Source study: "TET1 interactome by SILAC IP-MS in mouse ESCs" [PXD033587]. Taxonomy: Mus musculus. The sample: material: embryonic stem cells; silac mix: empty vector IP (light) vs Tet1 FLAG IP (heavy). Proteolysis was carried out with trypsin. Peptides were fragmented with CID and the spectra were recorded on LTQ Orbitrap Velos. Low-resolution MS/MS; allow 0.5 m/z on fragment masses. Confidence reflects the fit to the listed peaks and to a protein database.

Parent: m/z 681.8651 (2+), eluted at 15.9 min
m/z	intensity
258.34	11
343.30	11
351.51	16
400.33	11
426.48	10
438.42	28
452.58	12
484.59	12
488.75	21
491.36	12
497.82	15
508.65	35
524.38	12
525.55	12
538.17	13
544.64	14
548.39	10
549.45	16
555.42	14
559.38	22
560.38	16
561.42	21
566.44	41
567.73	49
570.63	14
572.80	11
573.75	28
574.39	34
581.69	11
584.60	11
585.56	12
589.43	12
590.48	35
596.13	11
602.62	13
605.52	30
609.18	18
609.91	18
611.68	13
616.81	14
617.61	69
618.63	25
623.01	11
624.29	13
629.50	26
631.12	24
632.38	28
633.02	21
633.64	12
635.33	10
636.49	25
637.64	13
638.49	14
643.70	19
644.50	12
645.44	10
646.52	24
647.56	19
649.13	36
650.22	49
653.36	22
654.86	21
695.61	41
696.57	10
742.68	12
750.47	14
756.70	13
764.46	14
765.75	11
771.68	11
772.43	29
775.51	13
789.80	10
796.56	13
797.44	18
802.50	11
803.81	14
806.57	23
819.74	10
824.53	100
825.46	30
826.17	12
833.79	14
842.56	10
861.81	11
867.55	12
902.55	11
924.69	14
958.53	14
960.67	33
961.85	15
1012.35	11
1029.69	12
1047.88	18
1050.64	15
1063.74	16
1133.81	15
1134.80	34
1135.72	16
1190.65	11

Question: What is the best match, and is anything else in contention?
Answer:
  EVSSK(+8)EEQSPVK(+8) (0.99)

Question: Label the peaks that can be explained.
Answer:
351.51: y3
438.42: y4
549.45: y5-NH3
566.44: y5
567.73: y10++
617.61: y11++
695.61: y6
696.57: y6 isotope
797.44: b7
806.57: y7-H2O
824.53: y7
825.46: y7 isotope
960.67: y8
961.85: y8 isotope
1029.69: y9-H2O
1134.80: y10
1135.72: y10 isotope
1190.65: b11-H2O

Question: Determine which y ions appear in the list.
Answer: y3, y4, y5, y6, y7, y8, y10 and y11.

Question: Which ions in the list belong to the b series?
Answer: b7.